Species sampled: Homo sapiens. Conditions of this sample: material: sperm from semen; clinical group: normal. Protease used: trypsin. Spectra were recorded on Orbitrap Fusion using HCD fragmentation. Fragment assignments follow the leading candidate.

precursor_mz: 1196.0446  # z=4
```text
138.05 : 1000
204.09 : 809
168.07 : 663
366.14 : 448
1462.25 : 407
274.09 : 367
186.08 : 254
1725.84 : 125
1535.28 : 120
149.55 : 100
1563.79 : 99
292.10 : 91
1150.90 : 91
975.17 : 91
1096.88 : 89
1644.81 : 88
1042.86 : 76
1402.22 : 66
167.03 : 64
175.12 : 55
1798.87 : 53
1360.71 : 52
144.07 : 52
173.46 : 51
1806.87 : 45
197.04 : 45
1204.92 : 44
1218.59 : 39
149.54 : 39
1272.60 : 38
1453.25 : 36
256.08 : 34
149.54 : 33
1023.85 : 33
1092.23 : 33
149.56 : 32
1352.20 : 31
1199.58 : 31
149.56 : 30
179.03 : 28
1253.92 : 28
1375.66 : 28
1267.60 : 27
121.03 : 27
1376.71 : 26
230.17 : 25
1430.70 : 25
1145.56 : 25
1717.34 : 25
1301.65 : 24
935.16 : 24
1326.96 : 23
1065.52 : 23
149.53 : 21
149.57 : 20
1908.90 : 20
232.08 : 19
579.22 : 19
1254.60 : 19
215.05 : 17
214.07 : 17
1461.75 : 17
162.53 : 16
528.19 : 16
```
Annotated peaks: 138.05 -> HexNAc fragment oxonium | 144.07 -> HexNAc fragment oxonium | 168.07 -> HexNAc-2H2O oxonium | 175.12 -> y1 | 186.08 -> HexNAc-H2O oxonium | 204.09 -> HexNAc oxonium | 230.17 -> cleaved tag | 274.09 -> NeuAc-H2O oxonium | 292.10 -> NeuAc oxonium | 366.14 -> HexHexNAc oxonium | 528.19 -> Hex2HexNAc oxonium | 579.22 -> y4 | 975.17 -> Y1 3+ | 1023.85 -> Y1+Fuc 3+ | 1042.86 -> Y2 3+ | 1065.52 -> y6 | 1096.88 -> Y3 3+ | 1150.90 -> Y4 3+ | 1204.92 -> Y5 3+ | 1301.65 -> y8 | 1360.71 -> Y0 2+ | 1430.70 -> y9 | 1462.25 -> Y1 2+ | 1535.28 -> Y1+Fuc 2+ | 1563.79 -> Y2 2+ | 1644.81 -> Y3 2+ | 1725.84 -> Y4 2+ | 1806.87 -> Y5 2+
Suggested sequence: (+229.16)-TN(+2059.73)STFVQALVEHVK(+229.16)EEC(+57.02)DR isolated at M+1, 0.90
Matched intensity: 82%; Bond coverage: 5 of 18; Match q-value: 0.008; Protein match: Prosaposin (PSAP, P07602); Taxon: Homo sapiens; Neutral mass: 4780.149 Da (M+1 peak)